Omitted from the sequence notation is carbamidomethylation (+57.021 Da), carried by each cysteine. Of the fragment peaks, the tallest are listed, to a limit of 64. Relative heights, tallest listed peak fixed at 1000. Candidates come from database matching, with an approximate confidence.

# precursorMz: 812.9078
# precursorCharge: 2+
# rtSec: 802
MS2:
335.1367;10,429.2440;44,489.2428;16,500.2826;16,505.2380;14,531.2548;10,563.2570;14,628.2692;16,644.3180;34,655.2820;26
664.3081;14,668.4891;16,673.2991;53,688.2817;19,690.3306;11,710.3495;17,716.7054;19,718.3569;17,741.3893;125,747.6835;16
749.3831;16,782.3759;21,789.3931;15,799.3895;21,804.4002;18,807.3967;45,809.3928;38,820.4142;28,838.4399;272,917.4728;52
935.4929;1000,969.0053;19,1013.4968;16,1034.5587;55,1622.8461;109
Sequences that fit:
1. GQAGYNVPPPGSAPNAK (confidence 90%)
Theoretical neutral mass: 1623.8005 Da; Cleavages seen: 6 of 16; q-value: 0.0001; Protein match: J domain-containing protein (CHLRE_04g213985v5, A0A2K3DT94); Location: 65-81; Neutral mass: 1623.801 Da; Residues the ladder does not order: G1-N6, P10-S12, P14-K17
Matched peaks: 935.4929: y10, 838.4399: y9, 741.3893: y8, 1034.5587: y11, 673.2991: b7-17, 917.4728: y10-18, 429.2440: y4, 804.4002: prec-17^2+, 500.2826: y5, 335.1367: int GYN

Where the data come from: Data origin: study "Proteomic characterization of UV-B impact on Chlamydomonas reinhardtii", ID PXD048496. The analysed material came from Chlamydomonas reinhardtii. Conditions of this sample: material: cells, membrane-enriched pellet; treatment: UV-B; time: 16 h; medium: High Salt Medium. Protease used: trypsin. Data were collected on Q Exactive HF.